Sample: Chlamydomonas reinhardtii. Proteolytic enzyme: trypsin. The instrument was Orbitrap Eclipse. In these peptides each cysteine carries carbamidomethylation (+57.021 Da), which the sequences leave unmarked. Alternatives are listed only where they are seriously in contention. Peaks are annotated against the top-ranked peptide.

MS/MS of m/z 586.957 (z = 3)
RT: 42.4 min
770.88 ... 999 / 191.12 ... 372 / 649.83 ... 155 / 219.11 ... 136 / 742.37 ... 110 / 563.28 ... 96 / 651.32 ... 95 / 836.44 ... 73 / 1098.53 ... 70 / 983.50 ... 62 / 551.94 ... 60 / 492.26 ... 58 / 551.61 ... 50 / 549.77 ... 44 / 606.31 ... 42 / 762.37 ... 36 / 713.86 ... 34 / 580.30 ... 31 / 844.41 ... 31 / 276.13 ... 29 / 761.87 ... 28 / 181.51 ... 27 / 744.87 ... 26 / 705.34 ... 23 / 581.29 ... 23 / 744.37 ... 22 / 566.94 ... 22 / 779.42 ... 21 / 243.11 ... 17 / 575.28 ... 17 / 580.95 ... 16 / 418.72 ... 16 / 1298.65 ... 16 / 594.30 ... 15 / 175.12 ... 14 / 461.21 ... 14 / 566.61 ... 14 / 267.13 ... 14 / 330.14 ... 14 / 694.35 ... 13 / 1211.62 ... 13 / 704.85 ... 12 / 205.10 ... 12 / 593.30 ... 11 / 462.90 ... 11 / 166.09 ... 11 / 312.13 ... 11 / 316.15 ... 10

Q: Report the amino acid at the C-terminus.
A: Arginine (R)

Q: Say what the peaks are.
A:
- 175.12: y1 +R
- 594.30: y5
- 651.32: y6 +G
- 779.42: y7 +K
- 836.44: y8 +G
- 418.72: y8^2+
- 983.50: y9 +F
- 492.26: y9^2+
- 1098.53: y10 +D
- 549.77: y10^2+
- 1211.62: y11 +L
- 606.31: y11^2+
- 1298.65: y12 +S
- 649.83: y12^2+
- 713.86: y13^2+ +Q
- 742.37: y14^2+ +G
- 770.88: y15^2+ +G
- 844.41: y16^2+ +F
- 563.28: y16^3+
- 219.11: b2 +AF
- 276.13: b3 +G
- 461.21: b5 +GQ
- 704.85: y13-18^2+
- 705.34: y13-17^2+
- 761.87: y15-18^2+
- 762.37: y15-17^2+
- 191.12: a2
- 580.95: parent-18^3+
- 581.29: parent-17^3+
- 205.10: int. FG
- 243.11: int. GGQ
- 316.15: int. SLD
- 330.14: int. GGQS

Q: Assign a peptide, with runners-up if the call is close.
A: AFGGQSLDFGKGGQAYR, firm, 99%